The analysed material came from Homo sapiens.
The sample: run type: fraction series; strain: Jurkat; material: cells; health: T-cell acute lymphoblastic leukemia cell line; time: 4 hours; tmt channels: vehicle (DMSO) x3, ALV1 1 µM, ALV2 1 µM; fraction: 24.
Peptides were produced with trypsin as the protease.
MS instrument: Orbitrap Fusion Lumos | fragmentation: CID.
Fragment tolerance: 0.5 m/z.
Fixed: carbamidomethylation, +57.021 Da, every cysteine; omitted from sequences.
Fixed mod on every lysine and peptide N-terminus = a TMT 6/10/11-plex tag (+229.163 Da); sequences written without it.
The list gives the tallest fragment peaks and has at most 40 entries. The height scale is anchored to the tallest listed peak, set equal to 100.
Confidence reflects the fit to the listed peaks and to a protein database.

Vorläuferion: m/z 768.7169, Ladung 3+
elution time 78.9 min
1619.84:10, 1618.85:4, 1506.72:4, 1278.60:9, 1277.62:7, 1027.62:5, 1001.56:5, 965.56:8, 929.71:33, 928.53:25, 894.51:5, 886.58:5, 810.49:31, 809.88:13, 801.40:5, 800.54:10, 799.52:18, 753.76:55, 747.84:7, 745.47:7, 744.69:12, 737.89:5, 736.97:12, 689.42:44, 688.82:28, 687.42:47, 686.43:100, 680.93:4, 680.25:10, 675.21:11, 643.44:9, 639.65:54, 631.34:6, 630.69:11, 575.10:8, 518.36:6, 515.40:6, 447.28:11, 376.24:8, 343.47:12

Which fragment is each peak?
y3 +NSR (376.24), y4 +A (447.28), y5 +A (518.36), y7 +PA (686.43), y8 +L (799.52), y9 +E (928.53), y10 +V (1027.62), b3 +ITA (515.40), b4 +Q (643.44), b6 +EN (886.58), b7 +D (1001.56), b9 +M[Oxidation]E (1277.62), b9^2+ (639.65), b10^2+ +V (688.82), b11^2+ +E (753.76), b12 +L (1618.85), b12^2+ (809.88), b15^2+ +PAA (929.71), b9-18^2+ or b9-17^2+ (630.69), b10-18^2+ or b10-17^2+ (680.25), y7 isotope (687.42), y8 isotope (800.54)

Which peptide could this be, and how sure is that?
ITAQENDM[Oxidation]EVELPAAANSR
Estimated probability: 99%

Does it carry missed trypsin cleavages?
None present.

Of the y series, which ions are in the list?
y3, y4, y5, y7, y8, y9 and y10.